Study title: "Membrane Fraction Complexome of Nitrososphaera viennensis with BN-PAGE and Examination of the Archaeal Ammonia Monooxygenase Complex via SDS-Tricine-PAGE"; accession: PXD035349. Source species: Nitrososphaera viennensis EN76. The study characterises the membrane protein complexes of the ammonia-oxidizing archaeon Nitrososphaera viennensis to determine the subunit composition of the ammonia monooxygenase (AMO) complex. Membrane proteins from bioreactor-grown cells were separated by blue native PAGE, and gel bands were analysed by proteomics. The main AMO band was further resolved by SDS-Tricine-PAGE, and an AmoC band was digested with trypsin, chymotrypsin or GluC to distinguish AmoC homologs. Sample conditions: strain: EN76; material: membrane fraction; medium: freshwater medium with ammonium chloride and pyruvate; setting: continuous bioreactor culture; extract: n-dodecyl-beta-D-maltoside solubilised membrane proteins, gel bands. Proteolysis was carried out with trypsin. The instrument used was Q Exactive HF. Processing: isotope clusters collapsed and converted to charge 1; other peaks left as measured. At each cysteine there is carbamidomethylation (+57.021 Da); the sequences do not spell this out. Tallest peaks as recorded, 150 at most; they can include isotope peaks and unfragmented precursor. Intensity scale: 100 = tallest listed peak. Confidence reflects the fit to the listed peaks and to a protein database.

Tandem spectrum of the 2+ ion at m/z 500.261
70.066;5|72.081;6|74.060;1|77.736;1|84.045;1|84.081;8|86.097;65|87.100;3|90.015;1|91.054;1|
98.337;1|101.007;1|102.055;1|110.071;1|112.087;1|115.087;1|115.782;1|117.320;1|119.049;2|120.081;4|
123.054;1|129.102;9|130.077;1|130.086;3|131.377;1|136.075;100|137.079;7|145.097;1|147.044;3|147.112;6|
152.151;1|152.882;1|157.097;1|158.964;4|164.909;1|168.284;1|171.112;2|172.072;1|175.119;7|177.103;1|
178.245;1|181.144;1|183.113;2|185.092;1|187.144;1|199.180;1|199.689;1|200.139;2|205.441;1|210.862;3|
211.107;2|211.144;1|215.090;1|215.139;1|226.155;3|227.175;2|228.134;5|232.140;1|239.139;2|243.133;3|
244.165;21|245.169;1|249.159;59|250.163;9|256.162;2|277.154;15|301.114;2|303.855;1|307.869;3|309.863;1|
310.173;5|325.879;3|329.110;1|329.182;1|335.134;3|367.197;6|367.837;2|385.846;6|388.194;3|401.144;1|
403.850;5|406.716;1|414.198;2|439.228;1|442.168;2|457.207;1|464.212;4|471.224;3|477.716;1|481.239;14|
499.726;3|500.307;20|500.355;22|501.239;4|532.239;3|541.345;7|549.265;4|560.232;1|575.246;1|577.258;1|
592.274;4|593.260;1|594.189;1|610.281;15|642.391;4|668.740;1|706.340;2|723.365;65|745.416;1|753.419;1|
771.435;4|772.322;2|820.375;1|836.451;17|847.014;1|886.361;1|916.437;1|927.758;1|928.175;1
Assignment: YLLENGYK (high)
PTMs: none | Matched intensity: 66% | Backbone bonds with an ion: 7 of 7 | Protein match: ABC uptake transporter, substrate-binding protein (NVIE_024150, A0A060HND3) | Position in protein: 176-183 | Species: Nitrososphaera viennensis | Precursor neutral mass: 998.507 Da
Assigned peaks: imm. Y (136.075) | imm. L/I (86.097) | y6 (723.365) | a2 (249.159) | y7 (836.451) | y5 (610.281) | b2 (277.154) | y4 (481.239) | y1-H2O (129.102) | a2 M+1 (250.163) | imm. K-NH3 (84.081) | imm. Y M+1 (137.079) | y3 (367.197) | y1 (147.112) | y2 (310.173) | y5-H2O (592.274) | y4-NH3 (464.212) | imm. L/I M+1 (87.100) | int(LE) (243.133) | y1-NH3 (130.086) | int(NGY) (335.134) | y6-NH3 (706.340) | int(LENG) (414.198) | int(LL) (227.175) | int(ENG) (301.114) | int(LL-CO) (199.180) | imm. E (102.055) | int(NG) (172.072) | int(LE-CO) (215.139) | y5-NH3 (593.260) | imm. E-H2O (84.045)